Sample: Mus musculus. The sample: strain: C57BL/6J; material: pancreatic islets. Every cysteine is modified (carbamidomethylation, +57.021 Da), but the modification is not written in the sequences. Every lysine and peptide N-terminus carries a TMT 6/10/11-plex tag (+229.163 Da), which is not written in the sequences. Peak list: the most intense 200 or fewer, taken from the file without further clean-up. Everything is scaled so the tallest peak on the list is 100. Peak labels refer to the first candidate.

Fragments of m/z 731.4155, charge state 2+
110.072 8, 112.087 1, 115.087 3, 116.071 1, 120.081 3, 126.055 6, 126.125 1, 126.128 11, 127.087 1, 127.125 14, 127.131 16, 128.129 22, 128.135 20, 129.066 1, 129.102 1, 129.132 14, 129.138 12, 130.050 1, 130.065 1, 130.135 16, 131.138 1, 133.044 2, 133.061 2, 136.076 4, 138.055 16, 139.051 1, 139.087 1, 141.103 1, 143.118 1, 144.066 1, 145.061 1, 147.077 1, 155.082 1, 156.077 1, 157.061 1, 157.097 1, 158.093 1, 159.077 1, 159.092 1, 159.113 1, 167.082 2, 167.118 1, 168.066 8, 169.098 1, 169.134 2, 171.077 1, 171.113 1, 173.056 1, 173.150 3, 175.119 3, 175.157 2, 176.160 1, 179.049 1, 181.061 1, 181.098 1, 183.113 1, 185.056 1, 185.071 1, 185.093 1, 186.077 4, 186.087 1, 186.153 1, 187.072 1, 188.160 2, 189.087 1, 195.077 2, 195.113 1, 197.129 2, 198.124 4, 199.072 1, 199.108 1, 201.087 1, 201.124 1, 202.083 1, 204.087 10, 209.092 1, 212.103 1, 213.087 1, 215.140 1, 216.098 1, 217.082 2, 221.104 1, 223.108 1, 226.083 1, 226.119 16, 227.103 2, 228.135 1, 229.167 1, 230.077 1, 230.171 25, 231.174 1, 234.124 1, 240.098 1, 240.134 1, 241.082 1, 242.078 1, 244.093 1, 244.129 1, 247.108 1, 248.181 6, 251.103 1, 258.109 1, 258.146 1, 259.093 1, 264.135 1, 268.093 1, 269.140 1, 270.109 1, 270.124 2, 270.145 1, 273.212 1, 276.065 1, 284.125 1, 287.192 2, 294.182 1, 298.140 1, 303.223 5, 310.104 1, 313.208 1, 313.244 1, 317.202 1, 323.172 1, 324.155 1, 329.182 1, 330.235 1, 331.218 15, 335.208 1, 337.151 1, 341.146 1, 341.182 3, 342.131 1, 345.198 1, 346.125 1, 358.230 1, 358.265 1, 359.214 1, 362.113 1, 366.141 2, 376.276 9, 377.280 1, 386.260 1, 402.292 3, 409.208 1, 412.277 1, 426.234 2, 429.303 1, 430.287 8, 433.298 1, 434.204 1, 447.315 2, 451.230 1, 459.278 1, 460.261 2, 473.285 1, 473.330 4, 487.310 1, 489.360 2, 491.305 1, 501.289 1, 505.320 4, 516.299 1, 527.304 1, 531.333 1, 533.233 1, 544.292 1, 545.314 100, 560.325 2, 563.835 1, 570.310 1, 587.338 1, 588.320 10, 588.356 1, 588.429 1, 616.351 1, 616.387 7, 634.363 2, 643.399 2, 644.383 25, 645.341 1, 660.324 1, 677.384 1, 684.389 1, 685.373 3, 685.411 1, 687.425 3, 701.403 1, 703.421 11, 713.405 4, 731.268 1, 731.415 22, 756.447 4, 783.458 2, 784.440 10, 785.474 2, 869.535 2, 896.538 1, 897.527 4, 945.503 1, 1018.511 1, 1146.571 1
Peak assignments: y1 +K = 376.276, y2 +Q[+0.9840] = 505.320, b1 +T = 331.218, b2 +V = 430.287, b3 +N[+0.9840] = 545.314, b4 +V = 644.383, y1-H2O = 358.265, y2-H2O = 487.310, b2-H2O = 412.277, b3-H2O = 527.304, b5-H2O = 713.405, a1 = 303.223, a2 = 402.292, a4 = 616.387, parent++ = 731.415, int SE-CO = 189.087, int SE-H2O = 199.072, int EP-CO = 199.108, int EP-H2O = 209.092, int SE = 217.082, int EP = 227.103, cleaved tag = 230.171, reporter = 126.125, reporter = 126.128, reporter = 127.125, reporter = 127.131, reporter = 128.129, reporter = 128.135, reporter = 129.132, reporter = 129.138, reporter = 130.135, reporter = 131.138, cleaved tag M+1 = 231.174, y1 M+1 = 377.280
Possible peptides:
1. TVN[+0.9840]VSEPQ[+0.9840]K: 98%
Modifications: deamidation on N3 and deamidation on Q8 | Elemental formula: C58[13C]8H110N12[15N]2O22 | Calculated monoisotopic mass: 1460.8128 Da | Error: +2.5 ppm | Matched intensity: 57%